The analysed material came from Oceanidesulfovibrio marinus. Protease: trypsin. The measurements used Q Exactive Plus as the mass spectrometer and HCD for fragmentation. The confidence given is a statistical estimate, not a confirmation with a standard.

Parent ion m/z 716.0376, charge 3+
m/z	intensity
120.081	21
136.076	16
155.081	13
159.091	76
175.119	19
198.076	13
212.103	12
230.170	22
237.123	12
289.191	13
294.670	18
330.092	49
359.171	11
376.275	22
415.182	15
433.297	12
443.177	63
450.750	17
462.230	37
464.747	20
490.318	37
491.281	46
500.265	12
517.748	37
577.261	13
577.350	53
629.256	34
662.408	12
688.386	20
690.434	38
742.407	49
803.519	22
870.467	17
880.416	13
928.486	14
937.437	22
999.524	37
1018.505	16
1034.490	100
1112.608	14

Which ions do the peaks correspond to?
y1 +R = 175.119, y4 +TGE = 462.230, y5 +D = 577.261, y8 +GFV = 880.416, y9 +G = 937.437, y10 +P = 1034.490, y10^2+ = 517.748, b2 +[+229.1629]-NF = 491.281, b5 +PPG = 742.407, b6 +W = 928.486, b7 +A = 999.524, b8 +L = 1112.608, int. PG = 155.081, int. PGG = 212.103, int. PGGF = 359.171, F immonium = 120.081, W immonium = 159.091, tag ion = 230.170

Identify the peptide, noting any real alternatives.
[+229.1629]-NFPPGWALPGGFVDTGER (confident, 99%)